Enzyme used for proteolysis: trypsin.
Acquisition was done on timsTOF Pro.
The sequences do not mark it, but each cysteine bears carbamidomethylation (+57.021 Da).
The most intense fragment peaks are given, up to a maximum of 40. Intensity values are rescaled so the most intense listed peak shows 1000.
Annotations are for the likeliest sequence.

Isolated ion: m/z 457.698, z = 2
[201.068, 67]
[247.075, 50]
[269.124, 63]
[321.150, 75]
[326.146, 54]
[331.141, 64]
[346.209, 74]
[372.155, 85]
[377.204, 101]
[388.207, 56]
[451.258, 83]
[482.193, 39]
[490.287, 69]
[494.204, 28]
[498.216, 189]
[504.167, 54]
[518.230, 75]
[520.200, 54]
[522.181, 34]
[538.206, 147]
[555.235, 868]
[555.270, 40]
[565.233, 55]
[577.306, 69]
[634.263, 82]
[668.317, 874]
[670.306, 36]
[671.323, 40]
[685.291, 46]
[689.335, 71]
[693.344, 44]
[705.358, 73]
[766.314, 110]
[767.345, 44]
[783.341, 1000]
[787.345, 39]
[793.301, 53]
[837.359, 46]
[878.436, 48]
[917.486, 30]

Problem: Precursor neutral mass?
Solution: Subtract 1.00728 from the m/z and multiply the result by 2: 913.381 Da.

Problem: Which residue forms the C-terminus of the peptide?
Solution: Residue: arginine (R).

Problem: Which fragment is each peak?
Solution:
| m/z | ion |
|---|---|
| 498.216 | y3 +CYR |
| 555.235 | y4 +G |
| 668.317 | y5 +I |
| 783.341 | y6 +D |
| 247.075 | b2 +MD |
| 538.206 | y4-NH3 |
| 326.146 | y5-NH3^2 |
| 766.314 | y6-NH3 |
| 331.141 | internal-IGC |
| 494.204 | internal-IGCY |

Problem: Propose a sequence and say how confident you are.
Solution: MDIGCYR (98%)